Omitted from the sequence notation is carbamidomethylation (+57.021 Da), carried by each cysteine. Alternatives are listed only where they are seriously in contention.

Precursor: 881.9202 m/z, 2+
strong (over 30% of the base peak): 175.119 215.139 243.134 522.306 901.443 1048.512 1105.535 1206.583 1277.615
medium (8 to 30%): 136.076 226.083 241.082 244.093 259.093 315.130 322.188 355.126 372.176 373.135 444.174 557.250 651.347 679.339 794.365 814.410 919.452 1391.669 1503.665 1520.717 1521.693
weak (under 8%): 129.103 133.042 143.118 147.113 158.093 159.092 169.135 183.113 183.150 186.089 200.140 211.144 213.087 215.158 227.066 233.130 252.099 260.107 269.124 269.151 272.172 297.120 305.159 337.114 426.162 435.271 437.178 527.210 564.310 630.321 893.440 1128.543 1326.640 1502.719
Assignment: IEENATGFSYESLFR (99%)
Modifications: none
Formula: C79H115N19O27
Calculated monoisotopic mass: 1761.8210 Da
Mass error: +2.8 ppm
Share of listed intensity explained: 80%
Protein match: MIT domain-containing protein 1 (Mitd1, Q8VDV8)
Organism: Mus musculus
Fragment assignments:
175.12,y1
322.19,y2
435.27,y3
522.31,y4
651.35,y5
814.41,y6
901.44,y7
1048.51,y8
1105.54,y9
1206.58,y10
1277.62,y11
1391.67,y12
1520.72,y13
243.13,b2
372.18,b3
158.09,y1-NH3
305.16,y2-NH3
1503.67,y13-NH3
215.14,a2
186.09,int NA
226.08,int EN-H2O
241.08,int EE-H2O
244.09,int EN
259.09,int EE
297.12,int ENA-H2O
315.13,int ENA
355.13,int EEN-H2O
373.14,int EEN
444.17,int EENA
136.08,Imm-Y

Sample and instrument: Origin (species): Mus musculus. Sample details: strain: GAN-KP gastric cancer cells; material: extracellular vesicles from conditioned medium. The sample was digested using trypsin. The instrument in this experiment was Q Exactive.